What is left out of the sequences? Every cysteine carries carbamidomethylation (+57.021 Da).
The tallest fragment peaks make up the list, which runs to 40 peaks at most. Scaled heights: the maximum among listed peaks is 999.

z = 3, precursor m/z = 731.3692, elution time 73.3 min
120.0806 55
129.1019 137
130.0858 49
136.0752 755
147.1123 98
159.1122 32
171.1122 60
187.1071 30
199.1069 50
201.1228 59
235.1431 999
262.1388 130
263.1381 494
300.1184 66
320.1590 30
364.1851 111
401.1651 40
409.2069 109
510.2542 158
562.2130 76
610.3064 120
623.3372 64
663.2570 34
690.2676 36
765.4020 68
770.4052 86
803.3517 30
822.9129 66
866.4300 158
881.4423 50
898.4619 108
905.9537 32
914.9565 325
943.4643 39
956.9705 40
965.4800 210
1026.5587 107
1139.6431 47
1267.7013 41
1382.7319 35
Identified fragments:
y(1): 147.11
y(2): 262.14
y(3): 409.21
y(4): 510.25
y(5): 623.34
y(6): 770.41
y(7): 898.46
y(8): 1026.56
y(9): 1139.64
y(10): 1267.70
y(11): 1382.73
y(12)(2+): 765.40
y(13)(2+): 822.91
y(14)(2+): 866.43
y(15)(2+): 914.96
y(15)(3+): 610.31
y(16)(2+): 965.48
b(2): 263.14
b(3): 364.19
y(1)-H2O: 129.10
y(1)-NH3: 130.09
y(7)-NH3: 881.44
y(15)-H2O(2+): 905.95
b(16)-H2O(2+): 956.97
a(2): 235.14
int(TP-CO): 171.11
int(TP): 199.11
int(VT): 201.12
int(PSD): 300.12
int(TPSD): 401.17
int(PSDFD): 562.21
int(PSDFDQ): 690.27
imm F: 120.08
imm Y: 136.08
Potential peptides:
- YVTPSDFDQLKQFLTFDK	99%
Mods: none
Elemental formula: C103H150N22O31
Precursor mass error: +0.9 ppm
Intensity explained: 96%
Cleavages seen: 16 of 17
Species: Homo sapiens
Measured neutral mass: 2191.086 Da
Order not shown by the fragments: Y1-V2

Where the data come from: organism=Homo sapiens. Proteolysis was carried out with trypsin. Method used for fragmentation: HCD.